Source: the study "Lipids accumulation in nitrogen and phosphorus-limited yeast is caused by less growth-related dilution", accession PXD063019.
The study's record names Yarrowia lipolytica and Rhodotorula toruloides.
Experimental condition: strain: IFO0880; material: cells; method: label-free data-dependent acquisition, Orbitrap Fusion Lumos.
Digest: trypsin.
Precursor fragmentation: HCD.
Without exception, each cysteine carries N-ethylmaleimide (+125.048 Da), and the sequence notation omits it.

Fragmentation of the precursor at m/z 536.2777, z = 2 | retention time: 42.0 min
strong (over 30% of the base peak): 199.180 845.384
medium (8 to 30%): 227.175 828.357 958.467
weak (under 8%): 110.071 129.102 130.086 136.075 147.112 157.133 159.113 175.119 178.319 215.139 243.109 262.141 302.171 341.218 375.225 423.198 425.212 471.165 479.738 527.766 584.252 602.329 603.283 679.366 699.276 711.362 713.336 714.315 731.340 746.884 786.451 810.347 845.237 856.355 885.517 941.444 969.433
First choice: IINQCLDK - 0.99
Mods: only the fixed ones
Monoisotopic mass: 1070.5430 Da
Mass error: -2.0 ppm
Share of listed intensity explained: 87%
Bond coverage: 7 of 7
Fragment annotation: 129.102 = y1-H2O | 130.086 = y1-NH3 | 147.112 = y1 | 199.180 = a2 | 227.175 = b2 | 243.109 = int NQ | 262.141 = y2 | 341.218 = b3 | 375.225 = y3 | 423.198 = y6^2 | 471.165 = int NQC | 479.738 = y7^2 | 527.766 = prec-NH3^2 | 584.252 = int INQC | 603.283 = y4 | 713.336 = y5-H2O | 714.315 = y5-NH3 | 731.340 = y5 | 828.357 = y6-NH3 | 845.384 = y6 | 941.444 = y7-NH3 | 958.467 = y7